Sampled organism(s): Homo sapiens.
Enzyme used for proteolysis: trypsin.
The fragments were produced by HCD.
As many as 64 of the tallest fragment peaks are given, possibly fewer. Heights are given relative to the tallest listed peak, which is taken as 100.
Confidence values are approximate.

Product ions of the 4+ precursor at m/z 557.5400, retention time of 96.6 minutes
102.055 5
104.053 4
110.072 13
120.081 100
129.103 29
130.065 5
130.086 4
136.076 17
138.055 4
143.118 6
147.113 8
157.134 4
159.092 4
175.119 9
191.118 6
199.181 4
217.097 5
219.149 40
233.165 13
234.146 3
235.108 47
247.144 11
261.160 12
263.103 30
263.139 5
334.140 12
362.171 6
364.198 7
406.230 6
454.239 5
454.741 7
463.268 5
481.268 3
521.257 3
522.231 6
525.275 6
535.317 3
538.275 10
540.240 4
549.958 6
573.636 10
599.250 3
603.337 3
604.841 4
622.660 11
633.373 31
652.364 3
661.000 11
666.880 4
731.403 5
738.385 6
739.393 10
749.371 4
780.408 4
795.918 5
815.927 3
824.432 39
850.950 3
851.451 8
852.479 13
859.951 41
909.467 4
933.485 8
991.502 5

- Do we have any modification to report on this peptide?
  Nope.

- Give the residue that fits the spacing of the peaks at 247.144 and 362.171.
  Subtraction gives 115.027, which matches the residue mass of aspartate (D) (115.027).

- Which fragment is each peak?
  147.113 (y1), 234.146 (y2), 406.230 (y4), 521.257 (y5), 749.371 (y7), 666.880 (y12^2), 731.403 (y13^2), 795.918 (y14^2), 824.432 (y15^2), 549.958 (y15^3), 859.951 (y16^2), 573.636 (y16^3), 933.485 (y17^2), 622.660 (y17^3), 661.000 (y18^3), 247.144 (b2), 362.171 (b3), 129.103 (y1-H2O), 130.086 (y1-NH3), 159.092 (y3-H2O^2), 815.927 (y15-NH3^2), 850.950 (y16-H2O^2), 219.149 (a2), 235.108 (int. FD-CO), 263.103 (int. FD), 334.140 (int. DFA), 102.055 (imm. E), 120.081 (imm. F)

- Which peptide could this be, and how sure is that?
  VFDFAGEEVRVTKEVDATSK [0.90]

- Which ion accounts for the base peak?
  It is imm. F at m/z 120.081: the immonium ion of phenylalanine.

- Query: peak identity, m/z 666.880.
  The peak at m/z 666.880 belongs to y12^2, i.e. the last 12 residues (VRVTKEVDATSK), charge 2+.

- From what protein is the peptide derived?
  Craniofacial development protein 1 (CFDP1, Q9UEE9), residues 168 to 187.

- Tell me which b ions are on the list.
  b2 and b3.